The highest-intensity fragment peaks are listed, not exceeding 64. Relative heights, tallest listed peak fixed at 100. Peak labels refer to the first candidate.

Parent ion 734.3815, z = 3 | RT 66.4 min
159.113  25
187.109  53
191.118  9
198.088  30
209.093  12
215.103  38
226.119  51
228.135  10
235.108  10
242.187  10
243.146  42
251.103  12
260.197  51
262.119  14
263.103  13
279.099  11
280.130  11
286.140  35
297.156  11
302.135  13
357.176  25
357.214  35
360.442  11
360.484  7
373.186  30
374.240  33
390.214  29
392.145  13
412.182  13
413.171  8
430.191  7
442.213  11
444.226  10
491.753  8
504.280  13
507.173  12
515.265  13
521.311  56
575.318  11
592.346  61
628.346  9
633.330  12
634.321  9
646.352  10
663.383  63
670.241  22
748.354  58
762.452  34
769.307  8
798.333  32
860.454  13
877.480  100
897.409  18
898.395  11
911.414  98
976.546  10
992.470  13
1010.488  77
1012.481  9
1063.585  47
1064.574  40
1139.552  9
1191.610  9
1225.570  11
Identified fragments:
260.197 y2 +KI
374.240 y3 +N
521.311 y4 +F
592.346 y5 +A
663.383 y6 +A
762.452 y7 +V
877.480 y8 +D
976.546 y9 +V
1063.585 y10 +S
242.187 b2 +IK
357.214 b3 +D
504.280 b4 +F
633.330 b5 +E
748.354 b6 +D
911.414 b7 +Y
1010.488 b8 +V
1225.570 b10 +QS
575.318 y5-NH3
646.352 y6-NH3
860.454 y8-NH3
992.470 b8-H2O
159.113 internal SV-CO
187.109 internal SV
215.103 internal VD
228.135 internal VQ
235.108 internal DF-CO
243.146 internal NK
251.103 internal DY-CO
262.119 internal FN
263.103 internal DF
279.099 internal DY
286.140 internal DVA
302.135 internal SVD
357.176 internal DVAA
390.214 internal FNK
392.145 internal DFE
430.191 internal QSVD
507.173 internal DFED
Possible sequences:
#1 IKDFEDYVQSVDVAAFNKI | 0.99
Modifications: none
Molecular formula: C101H153N23O32
Calculated monoisotopic mass: 2200.1052 Da
Matched intensity: 74%
Backbone bonds with an ion: 16 of 18
Protein's organism: Dictyostelium discoideum

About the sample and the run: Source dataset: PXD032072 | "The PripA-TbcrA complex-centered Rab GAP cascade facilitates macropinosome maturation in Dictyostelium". The sample was sourced from Dictyostelium discoideum. Digested with trypsin. Instrument: Q Exactive, HCD.